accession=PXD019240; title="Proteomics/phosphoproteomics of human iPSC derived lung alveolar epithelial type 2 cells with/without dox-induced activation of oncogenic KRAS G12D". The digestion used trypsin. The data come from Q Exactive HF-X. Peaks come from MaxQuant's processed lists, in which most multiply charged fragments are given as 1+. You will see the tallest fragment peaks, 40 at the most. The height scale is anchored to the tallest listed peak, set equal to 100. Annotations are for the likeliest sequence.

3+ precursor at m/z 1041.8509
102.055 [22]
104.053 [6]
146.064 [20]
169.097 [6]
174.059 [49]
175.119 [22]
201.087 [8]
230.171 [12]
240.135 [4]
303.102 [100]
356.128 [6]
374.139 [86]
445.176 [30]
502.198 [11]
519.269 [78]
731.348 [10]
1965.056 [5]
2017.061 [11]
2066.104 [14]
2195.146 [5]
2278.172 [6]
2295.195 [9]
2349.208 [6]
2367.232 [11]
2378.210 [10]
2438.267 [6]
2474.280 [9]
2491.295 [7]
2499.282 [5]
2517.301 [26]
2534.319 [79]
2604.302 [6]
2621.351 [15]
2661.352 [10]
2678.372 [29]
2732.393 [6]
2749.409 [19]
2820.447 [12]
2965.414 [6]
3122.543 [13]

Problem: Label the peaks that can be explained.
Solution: imm E = 102.06 | imm M = 104.05 | a(1)+ = 146.06 | int. PA = 169.10 | b(1)+ = 174.06 | y(1)+ = 175.12 | int. EA = 201.09 | tag ion = 230.17 | int. PAA = 240.14 | b(2)+ = 303.10 | b(3)-H2O+ = 356.13 | b(3)+ = 374.14 | b(4)+ = 445.18 | b(5)+ = 502.20 | y(4)+ = 519.27 | y(6)+ = 731.35 | y(15)+ = 1965.06 | y(16)+ = 2066.10 | y(17)+ = 2195.15 | y(18)-H2O+ = 2278.17 | y(19)-H2O+ = 2349.21 | y(19)+ = 2367.23 | y(20)+ = 2438.27 | y(21)-H2O+ = 2517.30 | y(23)-H2O+ = 2661.35 | y(24)-H2O+ = 2732.39

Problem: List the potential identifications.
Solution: [Acetyl]-MEAAGSPAATETGK[TMT6plex]YIASTQRPDGTWR (high)

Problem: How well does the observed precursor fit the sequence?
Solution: Theory gives m/z 1041.8504; the error is then +0.5 ppm.